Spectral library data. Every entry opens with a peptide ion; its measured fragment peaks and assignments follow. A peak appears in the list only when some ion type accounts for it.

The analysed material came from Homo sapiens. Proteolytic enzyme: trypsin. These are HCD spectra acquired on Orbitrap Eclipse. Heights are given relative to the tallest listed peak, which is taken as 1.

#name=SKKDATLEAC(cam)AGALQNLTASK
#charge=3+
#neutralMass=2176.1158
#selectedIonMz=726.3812
#mass/charge,Abund,assignment
155.08,0.06,int AT-18
173.09,0.06,int AT
187.14,0.18,int TL-28
200.10,0.08,int AGA
204.08,0.17,int AC(cam)-28
215.14,0.17,int TL
216.13,0.19,b2
232.08,0.23,int AC(cam)
234.15,0.27,y2
242.15,0.14,int LQ
243.11,0.07,int QN
243.13,0.13,int LE
289.10,0.09,int C(cam)AG
305.18,0.26,y3
356.19,0.07,int LQN
360.13,0.07,int AC(cam)AG
406.23,0.42,y4
437.24,0.11,b8^2+
437.76,0.07,y8^2+
459.26,0.05,b4
472.76,0.17,b9^2+
519.32,0.14,y5
530.30,0.09,b5
552.77,0.16,b10^2+
588.29,0.13,b11^2+
616.80,0.12,b12^2+
631.34,0.10,b6
633.36,0.41,y6
643.32,0.06,b13-18^2+
652.32,0.17,b13^2+
708.86,0.08,b14^2+
743.41,0.07,y7-18
744.39,0.15,y7-17
744.43,0.09,b7
761.42,0.57,y7
873.47,0.19,b8
874.50,0.55,y8
926.50,0.06,b9-18
944.51,0.26,b9
945.53,0.29,y9
1002.56,1.00,y10
1073.60,0.49,y11
1104.54,0.10,b10
1175.58,0.08,b11
1233.63,0.20,y12
1303.63,0.10,b13
1304.65,0.13,y13
Conf.: confident